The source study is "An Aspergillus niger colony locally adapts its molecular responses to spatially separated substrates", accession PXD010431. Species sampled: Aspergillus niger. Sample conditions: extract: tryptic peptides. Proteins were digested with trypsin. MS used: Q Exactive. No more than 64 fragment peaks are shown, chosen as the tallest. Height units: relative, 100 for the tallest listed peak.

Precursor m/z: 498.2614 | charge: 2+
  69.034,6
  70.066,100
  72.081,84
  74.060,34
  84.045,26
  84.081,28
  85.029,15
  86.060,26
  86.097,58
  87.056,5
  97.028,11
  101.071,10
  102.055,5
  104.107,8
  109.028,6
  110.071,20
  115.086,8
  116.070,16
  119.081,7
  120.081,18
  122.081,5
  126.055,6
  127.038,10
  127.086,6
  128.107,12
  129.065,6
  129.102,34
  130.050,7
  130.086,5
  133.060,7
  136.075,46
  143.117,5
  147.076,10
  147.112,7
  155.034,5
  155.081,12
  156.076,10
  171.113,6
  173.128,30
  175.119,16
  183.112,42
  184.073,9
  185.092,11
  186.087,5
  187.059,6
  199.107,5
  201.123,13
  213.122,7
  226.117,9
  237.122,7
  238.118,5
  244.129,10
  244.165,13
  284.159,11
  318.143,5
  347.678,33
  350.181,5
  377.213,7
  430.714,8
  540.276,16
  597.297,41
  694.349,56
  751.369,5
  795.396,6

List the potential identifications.
VTTPGYTTR - confident

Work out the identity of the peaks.
Imm-P 70.066
Imm-V 72.081
Imm-T 74.060
internal PG-28 127.086
Imm-Y 136.075
internal PG 155.081
internal TP-28 171.113
a2 173.128
y1 175.119
b2-18 183.112
internal TP 199.107
b2 201.123
b3-18 284.159
internal PGY 318.143
y6^2 347.678
y3 377.213
y4 540.276
y5 597.297
y6 694.349
y7 795.396

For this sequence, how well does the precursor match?
The expected m/z is 498.2615, making the error -0.1 ppm.